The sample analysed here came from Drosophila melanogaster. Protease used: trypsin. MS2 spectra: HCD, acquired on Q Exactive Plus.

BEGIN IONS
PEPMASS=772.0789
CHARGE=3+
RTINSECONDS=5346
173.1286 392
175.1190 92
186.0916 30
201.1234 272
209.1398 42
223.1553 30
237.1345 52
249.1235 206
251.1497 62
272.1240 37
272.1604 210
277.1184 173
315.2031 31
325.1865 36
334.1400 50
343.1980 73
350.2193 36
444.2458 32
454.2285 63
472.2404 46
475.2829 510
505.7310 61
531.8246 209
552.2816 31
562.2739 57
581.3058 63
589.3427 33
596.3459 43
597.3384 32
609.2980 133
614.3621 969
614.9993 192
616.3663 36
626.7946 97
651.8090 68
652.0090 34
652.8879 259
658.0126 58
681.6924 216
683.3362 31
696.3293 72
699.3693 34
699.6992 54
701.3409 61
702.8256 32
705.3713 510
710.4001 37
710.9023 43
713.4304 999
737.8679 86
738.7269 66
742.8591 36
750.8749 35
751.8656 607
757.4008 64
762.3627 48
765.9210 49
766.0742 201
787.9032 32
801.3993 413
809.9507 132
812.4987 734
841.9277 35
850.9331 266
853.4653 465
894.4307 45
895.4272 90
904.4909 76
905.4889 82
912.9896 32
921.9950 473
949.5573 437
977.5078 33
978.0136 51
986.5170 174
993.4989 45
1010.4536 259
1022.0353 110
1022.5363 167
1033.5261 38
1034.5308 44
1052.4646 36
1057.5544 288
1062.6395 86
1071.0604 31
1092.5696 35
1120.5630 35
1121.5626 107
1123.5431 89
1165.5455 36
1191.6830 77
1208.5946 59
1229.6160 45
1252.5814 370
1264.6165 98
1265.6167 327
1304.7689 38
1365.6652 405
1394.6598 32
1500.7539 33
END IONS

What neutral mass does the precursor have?
Mass (neutral) 2313.215 Da, computed as (m/z − 1.00728) × 3.

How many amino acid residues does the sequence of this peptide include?
21 residues.

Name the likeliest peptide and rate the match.
TVAAEHSAQDLEIHVVPTLQR [99%]

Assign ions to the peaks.
713.43 y6+, 614.36 y5+, 812.50 y7+, 751.87 b14++, 705.37 y19+++, 475.28 y8++, 922.00 y16++, 853.47 y15++, 949.56 y8+, 801.40 b15++, 1365.67 b13+, 173.13 a2+, 1252.58 b12+, 1057.55 y19++, 201.12 b2+, 850.93 b16++, 1010.45 b10+, 652.89 y11++, 681.69 y18+++, 272.16 b3+, 531.82 y9++, 766.07 precursor-H2O+++, 986.52 y17++, 1022.54 y18++ M+1, 609.30 b6+, 809.95 y14++, 1022.04 y18++, 626.79 b12++, 175.12 y1+, 895.43 b9+, 1123.54 b11+, 1062.64 y9+, 1191.68 y10+, 343.20 b4+, 696.33 b7+, 454.23 b5-H2O+, 581.31 a6+, 251.15 int(IH), 505.73 b10++, 562.27 b11++, 237.13 int(HV), 978.01 y17-H2O++ M+1, 765.92 y13-NH3++, 472.24 b5+, 596.35 y10++, 710.90 y12++ M+1, 209.14 int(HV-CO), 1304.77 y11+, 710.40 y12++, 272.12 int(AAE), 742.86 b14-H2O++, 325.19 b4-H2O+, 350.22 int(IHV), 841.93 b16-H2O++, 977.51 y17-H2O++, 912.99 y16-H2O++, 444.25 a5+, 597.34 y5-NH3+, 315.20 a4+, 683.34 b13++, 223.16 int(IH-CO)